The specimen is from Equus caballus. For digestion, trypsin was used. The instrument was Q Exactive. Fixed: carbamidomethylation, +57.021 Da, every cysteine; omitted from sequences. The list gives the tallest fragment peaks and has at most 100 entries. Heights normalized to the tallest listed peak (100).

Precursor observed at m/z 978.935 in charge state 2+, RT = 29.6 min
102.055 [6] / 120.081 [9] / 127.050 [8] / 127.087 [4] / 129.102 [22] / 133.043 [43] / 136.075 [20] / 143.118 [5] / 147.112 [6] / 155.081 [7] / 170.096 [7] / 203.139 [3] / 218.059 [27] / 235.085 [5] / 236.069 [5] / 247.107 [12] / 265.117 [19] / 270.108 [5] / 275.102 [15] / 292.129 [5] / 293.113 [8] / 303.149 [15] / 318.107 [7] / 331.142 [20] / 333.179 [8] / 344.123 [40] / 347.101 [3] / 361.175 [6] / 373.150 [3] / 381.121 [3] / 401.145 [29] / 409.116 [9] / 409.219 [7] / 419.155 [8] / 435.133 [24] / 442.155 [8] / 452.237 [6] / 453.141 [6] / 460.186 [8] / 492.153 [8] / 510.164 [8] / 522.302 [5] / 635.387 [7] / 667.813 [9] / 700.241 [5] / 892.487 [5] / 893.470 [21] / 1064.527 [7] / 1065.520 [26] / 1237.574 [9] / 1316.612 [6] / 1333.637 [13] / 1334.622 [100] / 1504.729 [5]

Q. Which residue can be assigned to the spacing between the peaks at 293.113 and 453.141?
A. They sit 160.028 apart, and that matches cysteine (C) with carbamidomethylation (residue mass 160.031).

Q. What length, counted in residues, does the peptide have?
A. It has 17 residues.

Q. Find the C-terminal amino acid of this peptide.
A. Serine (S).

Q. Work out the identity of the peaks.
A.
102.055  a(1)
120.081  F immonium
127.087  internal-PG-CO
133.043  C(cam) immonium
136.075  Y immonium
155.081  internal-PG
218.059  internal-CG
265.117  a(2)
270.108  internal-PGD
275.102  b(2)-H2O
293.113  b(2)
331.142  internal-CGI
381.121  internal-YCG
409.219  y(3)
435.133  b(3)-H2O
442.155  internal-PGDGD
453.141  b(3)
492.153  b(4)-H2O
510.164  b(4)
522.302  y(4)
635.387  y(5)
667.813  y(12)^2+
893.470  y(7)
1065.520  y(9)
1237.574  y(11)
1316.612  y(12)-H2O
1334.622  y(12)
1504.729  y(14)

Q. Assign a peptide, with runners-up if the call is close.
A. EYCGIPGDGDEELLRFS
Certainty: 99%

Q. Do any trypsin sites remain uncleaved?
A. Yes, 1: after R15.

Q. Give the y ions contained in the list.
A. y3, y4, y5, y7, y9, y11, y12 and y14.

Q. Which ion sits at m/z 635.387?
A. m/z 635.387, ion y(5), the last 5 residues (LLRFS), charge 1+.